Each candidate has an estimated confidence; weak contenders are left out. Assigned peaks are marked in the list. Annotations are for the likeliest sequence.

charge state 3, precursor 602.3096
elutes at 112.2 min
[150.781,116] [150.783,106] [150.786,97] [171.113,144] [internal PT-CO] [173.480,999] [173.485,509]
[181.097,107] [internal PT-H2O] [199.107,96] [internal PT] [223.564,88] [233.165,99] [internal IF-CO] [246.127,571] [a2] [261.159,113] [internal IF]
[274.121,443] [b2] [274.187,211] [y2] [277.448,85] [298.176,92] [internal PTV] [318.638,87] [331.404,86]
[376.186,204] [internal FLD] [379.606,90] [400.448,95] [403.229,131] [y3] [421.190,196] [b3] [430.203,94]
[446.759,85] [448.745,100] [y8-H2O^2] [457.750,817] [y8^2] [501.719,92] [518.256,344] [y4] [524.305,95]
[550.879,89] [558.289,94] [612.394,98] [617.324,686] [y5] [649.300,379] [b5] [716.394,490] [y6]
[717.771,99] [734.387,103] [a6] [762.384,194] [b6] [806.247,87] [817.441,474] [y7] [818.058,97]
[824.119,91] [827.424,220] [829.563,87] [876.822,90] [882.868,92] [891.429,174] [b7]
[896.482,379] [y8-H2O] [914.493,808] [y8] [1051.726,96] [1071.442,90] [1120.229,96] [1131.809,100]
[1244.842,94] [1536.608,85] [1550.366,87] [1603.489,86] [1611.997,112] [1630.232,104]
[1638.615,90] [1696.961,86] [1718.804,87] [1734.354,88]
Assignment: C(cam)IFLDLEPTVVDEVR
Conf.: 99%
Other candidates: none
PTMs: carbamidomethylation on C1 | Formula: C80H129N19O26S | Share of listed intensity explained: 59% | Backbone bonds with an ion: 11 of 14 | Precursor neutral mass: 1803.907 Da | Order not shown by the fragments: C1-I2, L4-D5, V14-R15

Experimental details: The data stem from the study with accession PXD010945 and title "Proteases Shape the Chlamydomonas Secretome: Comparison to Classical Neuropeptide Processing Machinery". Biological source: Chlamydomonas reinhardtii. Soluble secretome of mating Chlamydomonas reinhardtii gametes (plus and minus mixed) was analysed to find proteases and cleaved extracellular matrix proteins such as pherophorins. Proteins were fractionated by SDS-PAGE gel slices and identified by LC-MS/MS. Runs are replicate secretome preparations without a comparison between conditions. Digestion of the proteins employed trypsin. MS instrument: Orbitrap Fusion | fragmentation: HCD.